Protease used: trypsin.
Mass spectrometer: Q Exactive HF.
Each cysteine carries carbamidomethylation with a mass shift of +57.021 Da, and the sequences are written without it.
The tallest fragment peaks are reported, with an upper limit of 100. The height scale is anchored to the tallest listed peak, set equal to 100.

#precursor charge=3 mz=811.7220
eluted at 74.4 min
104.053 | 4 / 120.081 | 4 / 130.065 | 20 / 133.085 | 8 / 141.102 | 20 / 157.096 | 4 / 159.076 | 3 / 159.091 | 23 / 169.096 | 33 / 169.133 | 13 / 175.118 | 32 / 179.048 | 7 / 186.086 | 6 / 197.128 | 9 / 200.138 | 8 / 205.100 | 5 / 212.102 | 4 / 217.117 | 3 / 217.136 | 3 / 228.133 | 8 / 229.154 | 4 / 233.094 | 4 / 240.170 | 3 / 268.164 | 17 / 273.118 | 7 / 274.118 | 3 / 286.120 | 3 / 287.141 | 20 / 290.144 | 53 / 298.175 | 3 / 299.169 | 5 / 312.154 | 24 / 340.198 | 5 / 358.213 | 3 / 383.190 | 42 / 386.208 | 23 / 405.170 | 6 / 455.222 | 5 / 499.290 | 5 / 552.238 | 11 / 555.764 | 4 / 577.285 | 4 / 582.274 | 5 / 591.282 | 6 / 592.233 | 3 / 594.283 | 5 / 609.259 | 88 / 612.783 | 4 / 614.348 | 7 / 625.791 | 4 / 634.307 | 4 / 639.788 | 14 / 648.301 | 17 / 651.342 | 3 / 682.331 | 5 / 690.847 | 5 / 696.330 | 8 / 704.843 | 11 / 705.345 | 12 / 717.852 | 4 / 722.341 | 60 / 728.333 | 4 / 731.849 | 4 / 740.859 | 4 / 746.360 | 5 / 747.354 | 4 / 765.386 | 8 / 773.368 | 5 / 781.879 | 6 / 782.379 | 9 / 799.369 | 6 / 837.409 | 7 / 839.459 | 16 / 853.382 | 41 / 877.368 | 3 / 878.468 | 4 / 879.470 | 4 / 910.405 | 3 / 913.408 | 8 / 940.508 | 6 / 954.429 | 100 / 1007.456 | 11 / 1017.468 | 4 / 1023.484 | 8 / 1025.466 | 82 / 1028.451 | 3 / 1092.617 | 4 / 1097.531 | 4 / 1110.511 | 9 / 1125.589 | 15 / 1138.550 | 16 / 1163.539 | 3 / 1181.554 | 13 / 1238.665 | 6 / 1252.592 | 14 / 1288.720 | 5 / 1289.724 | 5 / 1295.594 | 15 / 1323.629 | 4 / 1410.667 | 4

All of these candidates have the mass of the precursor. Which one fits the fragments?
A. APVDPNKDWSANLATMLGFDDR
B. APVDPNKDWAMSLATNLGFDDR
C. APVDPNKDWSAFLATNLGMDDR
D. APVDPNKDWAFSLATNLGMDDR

Chosen: A (APVDPNKDWSANLATMLGFDDR). The number of matched b and y ions is 26 for A, 14 for B, 16 for C and 11 for D.

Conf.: 0.99
Explained peaks: 954.429 = y8 | 609.259 = y5 | 1025.466 = y9 | 722.341 = y6 | 290.144 = y2 | 383.190 = b4 | 853.382 = y7 | 169.096 = b2 | 175.118 = y1 | 312.154 = PVD internal | 159.091 = immonium W | 141.102 = a2 | 648.301 = b12 2+ | 268.164 = b3 | 1138.550 = y10 | 1295.594 = b12 | 1252.592 = y11 | 639.788 = b12-NH3 2+ | 169.133 = PV-CO internal | 1181.554 = b11 | 705.345 = b13 2+ isotope | 1007.456 = y9-H2O | 704.843 = b13 2+ | 552.238 = y4 | 197.128 = PV internal | 782.379 = b15-H2O 2+ isotope | 1110.511 = b10 | 696.330 = b13-NH3 2+ | 1023.484 = b9 | 200.138 = NL-CO internal | 228.133 = NL internal | 837.409 = b8 | 273.118 = y2-NH3 | 186.086 = AN internal | 405.170 = y3 | 781.879 = b15-H2O 2+ | 591.282 = b11 2+ | 594.283 = b6 | 582.274 = b11-H2O 2+ | 205.100 = TM-CO internal | 340.198 = PNK internal | 455.222 = DPNK internal | 299.169 = ANL internal | 555.764 = b10 2+ | 1323.629 = y12 | 728.333 = PNKDWS internal | 233.094 = TM internal | 731.849 = b14-NH3 2+ | 1410.667 = y13 | 212.102 = PN internal | 120.081 = immonium F | 104.053 = immonium M | 1017.468 = y18-NH3 2+ | 240.170 = a3 | 651.342 = PVDPNK internal | 274.118 = WS internal | 159.076 = SA internal | 592.233 = y5-NH3 | 1163.539 = b11-H2O